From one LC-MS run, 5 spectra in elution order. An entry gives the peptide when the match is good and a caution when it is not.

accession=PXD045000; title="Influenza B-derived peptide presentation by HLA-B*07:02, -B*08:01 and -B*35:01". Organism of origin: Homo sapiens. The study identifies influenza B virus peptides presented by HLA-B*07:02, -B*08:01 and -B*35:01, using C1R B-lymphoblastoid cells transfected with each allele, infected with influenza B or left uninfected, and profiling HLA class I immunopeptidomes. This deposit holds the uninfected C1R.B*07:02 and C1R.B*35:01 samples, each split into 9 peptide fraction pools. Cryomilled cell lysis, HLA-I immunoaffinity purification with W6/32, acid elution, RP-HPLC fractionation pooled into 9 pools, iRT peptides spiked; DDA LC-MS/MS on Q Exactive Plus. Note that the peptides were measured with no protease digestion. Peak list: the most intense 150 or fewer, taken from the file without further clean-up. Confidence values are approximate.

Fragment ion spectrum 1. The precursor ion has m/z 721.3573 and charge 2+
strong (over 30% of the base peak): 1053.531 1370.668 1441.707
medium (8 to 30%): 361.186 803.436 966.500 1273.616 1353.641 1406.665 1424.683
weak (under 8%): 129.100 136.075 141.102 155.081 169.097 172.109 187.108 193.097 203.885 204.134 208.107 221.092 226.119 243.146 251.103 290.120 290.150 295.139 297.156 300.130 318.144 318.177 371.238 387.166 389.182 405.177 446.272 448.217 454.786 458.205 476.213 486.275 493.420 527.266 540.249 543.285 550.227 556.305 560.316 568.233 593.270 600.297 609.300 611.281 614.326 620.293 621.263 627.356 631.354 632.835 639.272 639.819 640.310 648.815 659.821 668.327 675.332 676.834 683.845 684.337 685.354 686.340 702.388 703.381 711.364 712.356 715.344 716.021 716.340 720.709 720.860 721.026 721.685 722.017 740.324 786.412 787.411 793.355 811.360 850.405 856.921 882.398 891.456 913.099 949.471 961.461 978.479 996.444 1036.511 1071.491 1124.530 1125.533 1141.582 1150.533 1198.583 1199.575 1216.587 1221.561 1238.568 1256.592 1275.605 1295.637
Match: APGYSYTAANKNKG
Reliability: confident, 99%
Modifications: none; Calculated mass: 1440.6997 Da; Protein: Cytochrome c (CYCS, P99999)
Labelled peaks: 204.134 y2, 318.177 y3, 446.272 y4, 560.316 y5, 631.354 y6, 702.388 y7, 803.436 y8, 966.500 y9, 1053.531 y10, 527.266 y10 2+, 1216.587 y11, 1273.616 y12, 1370.668 y13, 169.097 b2, 226.119 b3, 389.182 b4, 476.213 b5, 639.272 b6, 740.324 b7, 811.360 b8, 882.398 b9, 996.444 b10, 1124.530 b11, 1238.568 b12, 683.845 b13 2+, 187.108 y2-NH3, 543.285 y5-NH3, 614.326 y6-NH3, 786.412 y8-NH3, 949.471 y9-NH3, 1036.511 y10-NH3, 1198.583 y11-H2O, 1256.592 y12-NH3, 1353.641 y13-NH3, 676.834 y13-H2O 2+, 208.107 b3-H2O, 458.205 b5-H2O, 621.263 b6-H2O, 793.355 b8-H2O, 1221.561 b12-NH3, 611.281 b12-NH3 2+, 675.332 b13-NH3 2+, 141.102 a2, 361.186 a4, 448.217 a5, 712.356 p-H2O 2+, 1441.707 p, 155.081 int. PG, 193.097 int. GY-CO, 221.092 int. GY, 243.146 int. NK, 251.103 int. YS, 318.144 int. PGY, 371.238 int. KNK, 405.177 int. PGYS, 136.075 imm Y, 787.411 y8-NH3 isotope, 1125.533 b11 isotope

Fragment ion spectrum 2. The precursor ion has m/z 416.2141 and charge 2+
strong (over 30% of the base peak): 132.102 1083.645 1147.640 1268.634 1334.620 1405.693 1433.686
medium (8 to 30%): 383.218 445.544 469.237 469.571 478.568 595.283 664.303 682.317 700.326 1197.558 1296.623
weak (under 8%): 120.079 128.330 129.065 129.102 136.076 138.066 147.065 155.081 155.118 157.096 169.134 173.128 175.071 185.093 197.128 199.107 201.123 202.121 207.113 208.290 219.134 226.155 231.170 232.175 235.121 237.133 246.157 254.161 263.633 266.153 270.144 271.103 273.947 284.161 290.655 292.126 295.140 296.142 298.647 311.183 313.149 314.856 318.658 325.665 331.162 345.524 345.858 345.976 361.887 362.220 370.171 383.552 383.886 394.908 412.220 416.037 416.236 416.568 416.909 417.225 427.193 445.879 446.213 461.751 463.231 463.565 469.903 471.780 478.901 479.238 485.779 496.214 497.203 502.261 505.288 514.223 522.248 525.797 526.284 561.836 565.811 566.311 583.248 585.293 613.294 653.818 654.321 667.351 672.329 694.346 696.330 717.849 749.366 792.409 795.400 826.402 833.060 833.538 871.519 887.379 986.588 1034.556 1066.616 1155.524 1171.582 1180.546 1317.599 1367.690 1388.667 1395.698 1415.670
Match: VPSQGGSSL
Reliability: leaning, 65%
Other contenders: PVSNQSSL [doubtful, 30%]
Labelled peaks, taking the likeliest candidate: 132.102 y1, 219.134 y2, 197.128 b2, 284.161 b3, 412.220 b4, 469.237 b5, 613.294 b7, 700.326 b8, 201.123 y2-H2O, 266.153 b3-H2O, 595.283 b7-H2O, 682.317 b8-H2O, 169.134 a2, 672.329 a8

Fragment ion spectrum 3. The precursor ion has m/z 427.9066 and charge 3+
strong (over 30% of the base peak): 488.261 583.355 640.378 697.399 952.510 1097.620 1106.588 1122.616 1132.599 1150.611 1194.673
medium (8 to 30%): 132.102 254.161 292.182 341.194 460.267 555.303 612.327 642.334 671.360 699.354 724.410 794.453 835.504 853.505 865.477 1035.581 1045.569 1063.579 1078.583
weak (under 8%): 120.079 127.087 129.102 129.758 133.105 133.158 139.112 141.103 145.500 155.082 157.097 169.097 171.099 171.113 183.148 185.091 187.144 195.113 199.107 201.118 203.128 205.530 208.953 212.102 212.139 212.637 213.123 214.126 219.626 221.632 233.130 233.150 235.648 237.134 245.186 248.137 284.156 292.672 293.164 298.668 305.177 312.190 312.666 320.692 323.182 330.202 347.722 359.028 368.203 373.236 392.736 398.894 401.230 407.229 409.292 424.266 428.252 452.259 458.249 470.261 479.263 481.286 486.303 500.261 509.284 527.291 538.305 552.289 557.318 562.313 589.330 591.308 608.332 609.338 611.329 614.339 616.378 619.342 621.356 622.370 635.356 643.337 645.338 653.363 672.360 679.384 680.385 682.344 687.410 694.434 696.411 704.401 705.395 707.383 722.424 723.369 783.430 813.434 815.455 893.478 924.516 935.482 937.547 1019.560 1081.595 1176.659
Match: SPRFPGGPRPTL
Reliability: confident, 99%
Modifications: none; Calculated mass: 1280.6990 Da; Protein: Single-stranded DNA-binding protein 4 (SSBP4, Q9BWG4)
Labelled peaks: 132.102 y1, 233.150 y2, 330.202 y3, 486.303 y4, 583.355 y5, 292.182 y5 2+, 640.378 y6, 320.692 y6 2+, 697.399 y7, 794.453 y8, 1097.620 y10, 1194.673 y11, 398.894 y11 3+, 185.091 b2, 341.194 b3, 171.099 b3 2+, 488.261 b4, 293.164 b5 2+, 642.334 b6, 699.354 b7, 952.510 b9, 1150.611 b11, 312.190 y3-H2O, 622.370 y6-H2O, 679.384 y7-H2O, 1176.659 y11-H2O, 589.330 y11-NH3 2+, 323.182 b3-H2O, 284.156 b5-H2O 2+, 312.666 b6-H2O 2+, 935.482 b9-NH3, 1132.599 b11-H2O, 157.097 a2, 460.267 a4, 614.339 a6, 671.360 a7, 924.516 a9, 1122.616 a11, 127.087 int. PG-CO, 155.082 int. PG, 171.113 int. PT-CO, 199.107 int. PT, 212.102 int. PGG, 254.161 int. PR, 368.203 int. GGPR, 401.230 int. PRF, 452.259 int. PRPT, 458.249 int. RFPG, 555.303 int. PRFPG, 562.313 int. PGGPRP, 612.327 int. PRFPGG, 120.079 imm F, 133.105 y1 isotope, 643.337 b6 isotope, 672.360 a7 isotope, 680.385 y7-H2O isotope

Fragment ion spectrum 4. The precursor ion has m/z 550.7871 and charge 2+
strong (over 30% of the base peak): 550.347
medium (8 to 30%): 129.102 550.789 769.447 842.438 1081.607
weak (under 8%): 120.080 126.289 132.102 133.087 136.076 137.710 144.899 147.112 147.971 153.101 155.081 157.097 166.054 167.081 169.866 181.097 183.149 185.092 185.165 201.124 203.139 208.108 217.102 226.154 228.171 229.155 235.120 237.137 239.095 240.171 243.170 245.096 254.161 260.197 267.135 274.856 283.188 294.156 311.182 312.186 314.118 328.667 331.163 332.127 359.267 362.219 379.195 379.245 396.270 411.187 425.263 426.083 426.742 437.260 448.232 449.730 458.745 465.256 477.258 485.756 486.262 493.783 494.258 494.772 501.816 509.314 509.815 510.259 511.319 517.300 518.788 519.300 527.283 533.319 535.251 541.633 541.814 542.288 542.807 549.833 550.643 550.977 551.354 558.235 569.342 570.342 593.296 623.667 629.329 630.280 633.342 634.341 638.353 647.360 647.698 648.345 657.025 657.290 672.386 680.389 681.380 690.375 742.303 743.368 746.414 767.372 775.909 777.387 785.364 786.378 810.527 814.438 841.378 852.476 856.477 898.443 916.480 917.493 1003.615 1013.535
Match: SPM[Oxidation]PPSEVKL
Reliability: confident, 99%
Modifications: oxidation on M3; Calculated mass: 1099.5583 Da; Protein: Sodium channel modifier 1 (SCNM1, Q9BWG6)
Labelled peaks: 132.102 y1, 260.197 y2, 359.267 y3, 769.447 y7, 916.480 y8, 458.745 y8 2+, 1013.535 y9, 185.092 b2, 332.127 b3, 742.303 b7, 841.378 b8, 243.170 y2-NH3, 426.742 y8-CH4SO 2+, 167.081 b2-H2O, 314.118 b3-H2O, 157.097 a2, 518.788 p-CH4SO 2+, 550.789 p 2+, 411.187 int. PPSE, 510.259 int. PPSEV, 638.353 int. PPSEVK

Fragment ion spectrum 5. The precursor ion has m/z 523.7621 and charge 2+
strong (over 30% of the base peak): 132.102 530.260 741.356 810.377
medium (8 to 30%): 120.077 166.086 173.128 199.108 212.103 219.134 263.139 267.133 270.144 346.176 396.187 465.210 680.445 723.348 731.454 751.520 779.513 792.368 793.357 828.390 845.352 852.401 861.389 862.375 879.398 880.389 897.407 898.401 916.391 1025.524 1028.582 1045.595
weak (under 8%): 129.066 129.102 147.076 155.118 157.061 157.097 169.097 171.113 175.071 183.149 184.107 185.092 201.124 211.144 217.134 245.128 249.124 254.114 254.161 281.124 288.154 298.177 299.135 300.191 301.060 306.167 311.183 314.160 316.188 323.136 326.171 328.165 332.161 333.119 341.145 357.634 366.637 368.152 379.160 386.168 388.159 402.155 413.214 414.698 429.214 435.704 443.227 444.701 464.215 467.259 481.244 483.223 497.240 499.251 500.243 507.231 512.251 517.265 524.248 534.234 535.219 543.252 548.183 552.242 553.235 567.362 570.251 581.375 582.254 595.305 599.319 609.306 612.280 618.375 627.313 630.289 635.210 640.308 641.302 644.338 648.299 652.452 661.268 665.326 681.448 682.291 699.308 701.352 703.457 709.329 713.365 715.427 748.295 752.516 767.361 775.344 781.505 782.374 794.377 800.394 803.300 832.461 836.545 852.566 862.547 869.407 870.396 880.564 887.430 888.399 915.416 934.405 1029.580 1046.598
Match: TPFPSPNSSL
Reliability: confident, 98%
Modifications: none; Calculated mass: 1045.5080 Da; Protein: Folliculin-interacting protein 1 (FNIP1, Q8TF40)
Labelled peaks: 132.102 y1, 219.134 y2, 306.167 y3, 517.265 y5, 701.352 y7, 199.108 b2, 346.176 b3, 443.227 b4, 530.260 b5, 627.313 b6, 741.356 b7, 828.390 b8, 915.416 b9, 201.124 y2-H2O, 288.154 y3-H2O, 499.251 y5-H2O, 328.165 b3-H2O, 512.251 b5-H2O, 609.306 b6-H2O, 723.348 b7-H2O, 810.377 b8-H2O, 897.407 b9-H2O, 171.113 a2, 599.319 a6, 713.365 a7, 800.394 a8, 887.430 a9, 281.124 int. SPN-H2O, 299.135 int. SPN, 332.161 int. FPS, 386.168 int. SPNS, 396.187 int. PSPN, 429.214 int. PFPS, 483.223 int. PSPNS, 570.251 int. PSPNSS, 640.308 int. PFPSPN